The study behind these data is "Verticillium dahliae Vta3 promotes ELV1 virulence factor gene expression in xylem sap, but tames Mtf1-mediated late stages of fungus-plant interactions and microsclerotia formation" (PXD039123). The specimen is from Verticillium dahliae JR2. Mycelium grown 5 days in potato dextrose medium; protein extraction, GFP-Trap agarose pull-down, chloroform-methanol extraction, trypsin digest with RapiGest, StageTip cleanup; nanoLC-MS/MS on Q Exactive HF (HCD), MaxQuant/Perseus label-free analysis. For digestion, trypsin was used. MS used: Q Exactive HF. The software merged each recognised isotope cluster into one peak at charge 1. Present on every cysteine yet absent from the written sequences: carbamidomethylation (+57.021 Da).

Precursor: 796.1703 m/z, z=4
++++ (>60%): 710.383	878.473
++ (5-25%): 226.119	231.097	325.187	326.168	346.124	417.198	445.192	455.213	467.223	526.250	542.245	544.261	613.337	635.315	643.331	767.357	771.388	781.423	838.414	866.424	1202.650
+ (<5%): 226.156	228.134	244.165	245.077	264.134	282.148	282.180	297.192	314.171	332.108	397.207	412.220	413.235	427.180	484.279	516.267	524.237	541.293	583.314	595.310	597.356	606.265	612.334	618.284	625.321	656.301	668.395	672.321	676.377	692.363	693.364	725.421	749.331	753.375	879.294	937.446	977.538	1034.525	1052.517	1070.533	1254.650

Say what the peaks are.
226.119	int QP
226.156	y2-H2O
228.134	int VQ
231.097	b2
244.165	y2
245.077	int ED
282.180	int IAP
297.192	y3-H2O
314.171	int DVV
325.187	int VQP
326.168	int PID
332.108	int DES
346.124	b3
397.207	int APID
412.220	y4-NH3
417.198	a4
427.180	b4-H2O
445.192	b4
455.213	int PIDE
467.223	int PPSNA
484.279	int PTTIA
516.267	a5
526.250	b5-H2O
542.245	int PIDES
544.261	b5
597.356	int PTTIAI
625.321	b6-H2O
643.331	b6
710.383	y7
753.375	b7-H2O
771.388	b7
781.423	y8
878.473	y9
977.538	y10
1052.517	b10-H2O
1070.533	b10
1202.650	y12
1254.650	b12

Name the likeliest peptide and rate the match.
TEDVVVQPTTIAIAPIDESPQVPAPPSNAPK - 99%

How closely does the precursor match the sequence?
The error is -1.0 ppm, given a calculated m/z of 796.1711.

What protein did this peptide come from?
RNA polymerase II degradation factor 1 (BJF96_g7693, A0AA44WD98), residues 206 to 236 (other genes whose proteins hold it: 1).